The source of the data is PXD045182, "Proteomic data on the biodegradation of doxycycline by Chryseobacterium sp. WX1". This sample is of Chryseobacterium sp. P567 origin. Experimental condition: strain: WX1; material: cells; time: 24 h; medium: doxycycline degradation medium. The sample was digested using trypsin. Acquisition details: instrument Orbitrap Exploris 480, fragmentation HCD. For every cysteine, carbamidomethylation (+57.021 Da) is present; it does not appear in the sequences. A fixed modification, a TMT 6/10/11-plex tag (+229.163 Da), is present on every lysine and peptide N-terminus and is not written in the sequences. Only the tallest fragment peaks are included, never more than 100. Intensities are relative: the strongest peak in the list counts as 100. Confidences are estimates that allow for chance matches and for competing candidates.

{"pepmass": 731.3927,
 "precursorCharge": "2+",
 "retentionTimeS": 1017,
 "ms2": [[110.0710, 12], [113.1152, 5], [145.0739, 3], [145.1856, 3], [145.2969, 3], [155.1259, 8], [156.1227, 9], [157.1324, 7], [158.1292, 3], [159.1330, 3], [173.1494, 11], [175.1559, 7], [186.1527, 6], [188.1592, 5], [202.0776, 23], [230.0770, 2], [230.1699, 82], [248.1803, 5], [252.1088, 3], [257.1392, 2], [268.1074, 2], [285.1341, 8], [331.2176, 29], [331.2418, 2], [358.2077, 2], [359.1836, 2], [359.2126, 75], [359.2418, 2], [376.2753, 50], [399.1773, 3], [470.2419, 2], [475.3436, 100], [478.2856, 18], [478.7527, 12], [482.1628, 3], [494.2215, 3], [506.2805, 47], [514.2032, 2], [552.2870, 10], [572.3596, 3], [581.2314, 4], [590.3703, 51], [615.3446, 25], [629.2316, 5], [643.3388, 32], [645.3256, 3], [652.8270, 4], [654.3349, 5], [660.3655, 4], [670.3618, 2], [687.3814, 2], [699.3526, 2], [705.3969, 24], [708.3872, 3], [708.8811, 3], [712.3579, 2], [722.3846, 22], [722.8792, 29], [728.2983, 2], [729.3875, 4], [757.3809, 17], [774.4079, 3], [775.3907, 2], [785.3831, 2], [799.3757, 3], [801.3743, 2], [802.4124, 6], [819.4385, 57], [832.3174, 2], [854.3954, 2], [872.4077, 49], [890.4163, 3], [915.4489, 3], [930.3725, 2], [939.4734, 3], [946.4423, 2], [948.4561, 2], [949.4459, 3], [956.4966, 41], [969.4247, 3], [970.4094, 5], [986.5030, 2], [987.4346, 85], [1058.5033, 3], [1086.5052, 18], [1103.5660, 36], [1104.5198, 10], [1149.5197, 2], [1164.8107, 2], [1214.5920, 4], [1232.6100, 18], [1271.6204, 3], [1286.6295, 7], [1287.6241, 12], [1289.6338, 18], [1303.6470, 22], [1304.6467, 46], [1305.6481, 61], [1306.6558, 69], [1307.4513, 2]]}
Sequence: EFHNDDVK
Conf.: 99%
Molecular formula: C59[13C]8H102N14[15N]2O20; Bonds covered: 7 of 7; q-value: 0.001
Peak annotations: {"376.2753": "y1 +K", "475.3436": "y2 +V", "590.3703": "y3 +D", "705.3969": "y4 +D", "819.4385": "y5 +N", "956.4966": "y6 +H", "478.7527": "y6++", "1103.5660": "y7 +F", "552.2870": "y7++", "359.2126": "b1 +E", "506.2805": "b2 +F", "643.3388": "b3 +H", "757.3809": "b4 +N", "872.4077": "b5 +D", "987.4346": "b6 +D", "494.2215": "b6++", "1086.5052": "b7 +V", "572.3596": "y3-H2O", "687.3814": "y4-H2O", "802.4124": "y5-NH3", "939.4734": "y6-NH3", "470.2419": "y6-NH3++", "854.3954": "b5-H2O", "969.4247": "b6-H2O", "970.4094": "b6-NH3", "331.2176": "a1", "478.2856": "a2", "615.3446": "a3", "729.3875": "a4", "1058.5033": "a7", "722.3846": "prec-H2O++", "722.8792": "prec-NH3++", "230.0770": "int. ND", "252.1088": "int. HN", "257.1392": "int. FH-CO", "285.1341": "int. FH", "399.1773": "int. FHN", "482.1628": "int. HNDD", "514.2032": "int. FHND", "110.0710": "Imm-H", "230.1699": "whole tag"}